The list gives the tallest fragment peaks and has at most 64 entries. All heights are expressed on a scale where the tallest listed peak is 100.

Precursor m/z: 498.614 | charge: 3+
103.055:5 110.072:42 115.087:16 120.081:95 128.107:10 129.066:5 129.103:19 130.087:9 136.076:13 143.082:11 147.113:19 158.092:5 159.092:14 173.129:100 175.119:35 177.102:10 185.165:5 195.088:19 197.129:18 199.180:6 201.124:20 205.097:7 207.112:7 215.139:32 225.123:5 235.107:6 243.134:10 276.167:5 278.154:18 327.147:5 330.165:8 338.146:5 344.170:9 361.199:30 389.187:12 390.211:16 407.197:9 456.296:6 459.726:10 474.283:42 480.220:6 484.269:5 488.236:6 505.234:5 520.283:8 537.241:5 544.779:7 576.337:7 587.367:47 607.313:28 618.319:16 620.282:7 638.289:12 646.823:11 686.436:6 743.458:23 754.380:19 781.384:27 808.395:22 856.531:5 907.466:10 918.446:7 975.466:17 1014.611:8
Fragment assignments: y(4) = 587.367; immonium H = 110.072; y(3) = 474.283; y(1) = 175.119; y(2) = 361.199; y(6) = 743.458; b(9) = 808.395; a(2) = 115.087; immonium W = 159.092; b(7) = 638.289; b(2) = 143.082; b(10) = 907.466; y(2)-NH3 = 344.170; y(9) = 1014.611; b(7)-H2O = 620.282; y(10)²⁺ = 576.337; y(5) = 686.436; b(5) = 480.220; y(1)-NH3 = 158.092; b(6) = 537.241; AEH internal = 338.146
Match: AAAEHGTIGVLLWR
How sure: near certain, 99%
Other candidates: none found
Mods: none
Monoisotopic mass: 1492.8150 Da
Order not shown by the fragments: A3-E4

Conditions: The runs appear to be proteomic (1 µg total) injections of what may be sand samples, possibly extracted with acetic acid. They fall into two groups (e1 and e2) with three runs each. The proteins were cleaved with trypsin. Precursors were fragmented using HCD.